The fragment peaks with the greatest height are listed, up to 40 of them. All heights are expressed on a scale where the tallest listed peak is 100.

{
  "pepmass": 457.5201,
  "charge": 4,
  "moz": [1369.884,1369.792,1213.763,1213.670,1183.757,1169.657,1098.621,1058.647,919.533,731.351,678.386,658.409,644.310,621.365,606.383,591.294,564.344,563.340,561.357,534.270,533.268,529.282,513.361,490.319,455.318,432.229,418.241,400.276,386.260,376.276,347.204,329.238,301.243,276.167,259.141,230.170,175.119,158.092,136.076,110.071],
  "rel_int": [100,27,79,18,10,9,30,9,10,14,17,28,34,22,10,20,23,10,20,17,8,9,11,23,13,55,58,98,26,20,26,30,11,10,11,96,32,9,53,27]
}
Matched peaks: 376.276 (y1), 490.319 (y2), 561.357 (y3), 658.409 (y4), 1183.757 (y7), 432.229 (b2), 529.282 (b3), 644.310 (b4), 1098.621 (b6), 1169.657 (b7), 230.170 (intact tag)
Matches:
* (tmt)-SDPDPK(tmt)APANK(tmt) - confident, 99%
Error: +0.4 ppm
Share of listed intensity explained: 29%
Bonds covered: 8 of 10
Observed mass: 1826.051 Da
Residues the ladder does not order: S1-D2, P5-K6

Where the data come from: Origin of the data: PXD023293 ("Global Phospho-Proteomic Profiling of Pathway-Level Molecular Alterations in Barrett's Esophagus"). Species of origin: Homo sapiens. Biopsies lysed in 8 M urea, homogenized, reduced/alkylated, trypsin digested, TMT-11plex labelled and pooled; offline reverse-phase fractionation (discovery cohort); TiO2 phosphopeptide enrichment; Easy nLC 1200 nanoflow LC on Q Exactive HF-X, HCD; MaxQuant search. Sample conditions: material: esophageal biopsy; multiplexed: Barrett's esophagus, paired adjacent normal and non-Barrett's control biopsies. Protease: trypsin. MS used: Q Exactive HF-X. Multiply charged fragments may be listed at their singly charged m/z, since the data were charge-deconvoluted.